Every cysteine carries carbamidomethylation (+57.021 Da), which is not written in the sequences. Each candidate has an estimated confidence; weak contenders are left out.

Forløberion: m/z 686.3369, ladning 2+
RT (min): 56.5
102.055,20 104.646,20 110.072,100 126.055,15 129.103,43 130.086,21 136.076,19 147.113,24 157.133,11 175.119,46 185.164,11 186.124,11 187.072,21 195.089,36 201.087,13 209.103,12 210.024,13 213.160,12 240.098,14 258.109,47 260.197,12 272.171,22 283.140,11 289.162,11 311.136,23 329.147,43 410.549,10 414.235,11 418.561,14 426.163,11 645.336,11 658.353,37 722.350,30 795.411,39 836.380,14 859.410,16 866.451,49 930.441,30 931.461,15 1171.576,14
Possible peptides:
* EGAAIAHGM(+15.99)ELTR, 0.99
Modified residues: oxidation on M9 | Chemical formula: C56H94N18O20S | Explained intensity: 62% | Protein: Probable cytosol aminopeptidase (pepA, Q7WD42) | Measured neutral mass: 1370.659 Da
Marked peaks: 102.055 (a1) | 110.072 (imm. H) | 175.119 (y1) | 187.072 (b2) | 195.089 (internal-HG) | 209.103 (internal-AH) | 240.098 (b3-H2O) | 258.109 (b3) | 311.136 (b4-H2O) | 329.147 (b4) | 658.353 (y6-CH4SO) | 722.350 (y6) | 795.411 (y7-CH4SO) | 836.380 (b9-H2O) | 859.410 (y7) | 866.451 (y8-CH4SO) | 930.441 (y8)

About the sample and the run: The analysed material came from Bordetella bronchiseptica. For digestion, trypsin was used. Measured on Q Exactive.